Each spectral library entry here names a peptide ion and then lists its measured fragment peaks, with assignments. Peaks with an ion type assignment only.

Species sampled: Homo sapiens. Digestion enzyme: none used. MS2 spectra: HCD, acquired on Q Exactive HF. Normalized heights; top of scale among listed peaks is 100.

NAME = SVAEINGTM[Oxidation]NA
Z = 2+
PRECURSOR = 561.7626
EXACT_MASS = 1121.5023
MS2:
159.114=100 [a2]
187.109=53 [b2]
201.089=20 [internal AE]
258.147=19 [b3]
86.098=18 [immonium L/I]
387.190=16 [b4]
204.100=13 [y2]
87.057=12 [immonium N]
187.073=12 [y2-NH3]
351.136=9 [y3]
173.094=7 [internal AE-CO]
334.109=7 [y3-NH3]
102.056=5 [immonium E]
262.088=4 [internal M[Oxidation]N]
314.173=4 [internal AEI]
369.180=4 [b4-H2O]
420.158=4 [internal NGTM[Oxidation]]
492.178=3 [y5-NH3]
249.092=3 [internal TM[Oxidation]]
491.196=3 [y5-H2O]
84.046=3 [immonium E-H2O]
359.195=3 [a4]
623.252=3 [y6]
186.089=3 [y2-H2O]
240.136=3 [b3-H2O]
171.114=3 [internal VA]
605.240=2 [y6-H2O]
452.185=2 [y4]
482.264=2 [b5-H2O]
509.207=2 [y5]
243.136=2 [internal EI]
Assignment confidence: 0.99

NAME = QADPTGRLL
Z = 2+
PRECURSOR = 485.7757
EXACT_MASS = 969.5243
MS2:
656.414=100 [y6]
86.098=87 [immonium L/I]
70.066=70 [immonium P]
328.711=58 [y6++]
476.768=55 [p-H2O++]
297.122=34 [b3-H2O]
101.072=30 [a1]
559.360=27 [y5]
183.078=26 [b2-NH3]
84.046=26 [immonium Q-NH3]
182.094=25 [b2-H2O]
132.103=24 [y1]
458.312=22 [y4]
172.109=22 [a2]
88.041=18 [immonium D]
771.442=17 [y7]
298.106=16 [b3-NH3]
200.105=16 [b2]
171.114=11 [internal PT-CO]
315.132=8 [b3]
420.225=8 [b8++]
199.109=7 [internal PT]
187.073=5 [internal AD]
74.061=5 [immonium T]
Assignment confidence: 0.99

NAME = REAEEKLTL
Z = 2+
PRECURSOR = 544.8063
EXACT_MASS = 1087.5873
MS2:
86.098=100 [immonium L/I]
419.728=62 [b7-H2O++]
233.152=61 [y2]
84.082=57 [immonium K-NH3]
743.374=47 [b6]
428.734=46 [b7++]
615.278=32 [b5]
479.260=30 [b8++]
215.141=26 [y2-H2O]
856.458=22 [b7]
132.103=18 [y1]
470.253=15 [b8-H2O++]
486.235=14 [b4]
535.800=13 [p-H2O++]
84.046=11 [immonium E-H2O]
828.466=10 [a7]
102.056=8 [immonium E]
838.453=5 [b7-H2O]
Assignment confidence: 0.99

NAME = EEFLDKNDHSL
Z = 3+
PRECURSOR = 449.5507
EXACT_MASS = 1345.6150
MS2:
120.082=100 [immonium F]
414.699=26 [y7++]
233.167=24 [internal FL-CO]
471.243=18 [y8++]
219.136=16 [y2]
828.391=13 [y7]
241.084=13 [b2-H2O]
102.056=12 [a1]
110.073=11 [immonium H]
405.695=10 [y7-H2O++]
544.777=9 [y9++]
231.099=8 [a2]
585.267=7 [y5]
713.363=6 [y6]
132.103=6 [y1]
357.184=6 [y6++]
261.161=6 [internal FL]
462.237=6 [y8-H2O++]
201.125=5 [y2-H2O]
348.180=5 [y6-H2O++]
356.197=5 [y3]
810.377=5 [y7-H2O]
406.191=4 [y7-NH3++]
388.152=4 [b3-H2O]
535.770=4 [y9-H2O++]
229.120=4 [internal LD]
695.351=3 [y6-H2O]
244.131=3 [internal DK]
225.100=3 [internal HS]
338.185=3 [y3-H2O]
Assignment confidence: 0.99